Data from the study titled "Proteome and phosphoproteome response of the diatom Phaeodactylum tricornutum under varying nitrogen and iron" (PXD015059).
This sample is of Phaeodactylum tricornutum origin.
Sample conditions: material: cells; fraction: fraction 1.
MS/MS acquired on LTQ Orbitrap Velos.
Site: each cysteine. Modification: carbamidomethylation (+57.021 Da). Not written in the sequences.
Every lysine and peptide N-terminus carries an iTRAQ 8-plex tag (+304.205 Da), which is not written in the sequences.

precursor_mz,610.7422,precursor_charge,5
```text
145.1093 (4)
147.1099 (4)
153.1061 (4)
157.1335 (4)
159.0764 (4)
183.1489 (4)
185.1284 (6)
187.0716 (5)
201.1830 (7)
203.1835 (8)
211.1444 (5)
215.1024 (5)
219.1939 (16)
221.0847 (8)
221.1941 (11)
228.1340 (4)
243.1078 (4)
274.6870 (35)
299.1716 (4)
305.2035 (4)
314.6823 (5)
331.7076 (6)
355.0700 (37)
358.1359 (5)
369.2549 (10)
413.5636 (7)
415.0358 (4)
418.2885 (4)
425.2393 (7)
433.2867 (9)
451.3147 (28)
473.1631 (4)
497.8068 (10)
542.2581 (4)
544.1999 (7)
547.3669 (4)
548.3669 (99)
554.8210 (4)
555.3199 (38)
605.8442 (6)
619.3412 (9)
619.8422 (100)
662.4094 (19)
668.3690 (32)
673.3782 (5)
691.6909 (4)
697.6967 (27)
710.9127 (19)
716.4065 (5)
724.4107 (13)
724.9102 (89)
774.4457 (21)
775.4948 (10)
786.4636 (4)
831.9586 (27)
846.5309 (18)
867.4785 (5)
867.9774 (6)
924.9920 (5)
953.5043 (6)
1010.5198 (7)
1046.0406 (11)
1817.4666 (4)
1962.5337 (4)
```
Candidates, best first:
1) KQEDEPLVDADGNALALNPK - firm
Chemical formula: C112[13C]21H221N34[15N]3O43
Error: -3.7 ppm
Share of listed intensity explained: 73%
Bond coverage: 19 of 19
Precursor neutral mass: 3048.675 Da
Order not shown by the fragments: none
Ions assigned: 157.1335 internal-AL-CO, 159.0764 internal-DA-CO, 183.1489 internal-PL-CO, 185.1284 internal-AL, 187.0716 internal-DA, 211.1444 internal-PL, 215.1024 internal-VD, 228.1340 internal-LN, 243.1078 internal-GNA, 274.6870 y2 2+, 299.1716 internal-NAL, 331.7076 y3 2+, 358.1359 internal-ADGN, 369.2549 b1 2+, 425.2393 internal-PLVD, 433.2867 b2 2+, 451.3147 y1, 497.8068 b3 2+, 548.3669 y2, 555.3199 b4 2+, 619.8422 b5 2+, 662.4094 y3, 668.3690 b6 2+, 716.4065 b7-NH3 2+, 724.9102 b7 2+, 774.4457 b8 2+, 775.4948 y4, 831.9586 b9 2+, 846.5309 y5, 867.4785 b10 2+, 867.9774 b10 2+ M+1, 924.9920 b11 2+, 953.5043 b12 2+, 1010.5198 b13 2+, 1046.0406 b14 2+